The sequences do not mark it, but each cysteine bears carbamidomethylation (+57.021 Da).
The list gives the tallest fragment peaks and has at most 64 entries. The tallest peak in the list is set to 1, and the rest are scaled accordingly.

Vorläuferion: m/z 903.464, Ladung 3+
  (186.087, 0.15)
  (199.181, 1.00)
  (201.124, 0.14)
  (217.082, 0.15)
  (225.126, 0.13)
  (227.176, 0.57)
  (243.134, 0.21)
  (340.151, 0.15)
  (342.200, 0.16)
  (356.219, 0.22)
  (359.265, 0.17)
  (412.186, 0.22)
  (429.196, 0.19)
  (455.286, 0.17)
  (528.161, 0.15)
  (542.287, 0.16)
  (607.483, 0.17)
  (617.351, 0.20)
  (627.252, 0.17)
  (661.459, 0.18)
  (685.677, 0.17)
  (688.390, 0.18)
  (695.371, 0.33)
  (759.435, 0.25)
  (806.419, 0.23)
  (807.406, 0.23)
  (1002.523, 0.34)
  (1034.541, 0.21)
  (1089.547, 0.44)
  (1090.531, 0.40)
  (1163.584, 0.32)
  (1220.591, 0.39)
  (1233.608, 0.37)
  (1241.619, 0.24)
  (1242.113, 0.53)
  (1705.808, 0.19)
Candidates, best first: {"LIELDAIQHQLDVMSENAAEEVLK": "90%"}
Mods: none; Calculated mass: 2707.3738 Da; Explained intensity: 60%; Cleavages seen: 10 of 23; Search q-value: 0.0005; Order taken from the database: L4-D12, E16-N17, V22-K24
Identified fragments: {"199.181": "a2", "227.176": "b2", "1242.113": "y22²⁺ iso1", "1089.547": "y10", "1220.591": "y11", "1002.523": "y9", "695.371": "b12²⁺", "759.435": "y7", "1241.619": "y22²⁺", "356.219": "b3", "243.134": "internal-IE", "617.351": "y5", "429.196": "internal-ELDA", "688.390": "y6", "359.265": "y3", "217.082": "internal-SE", "186.087": "internal-NA", "225.126": "internal-IE-H2O"}

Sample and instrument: The peptides come from proteins digested with trypsin. Frag. method: HCD.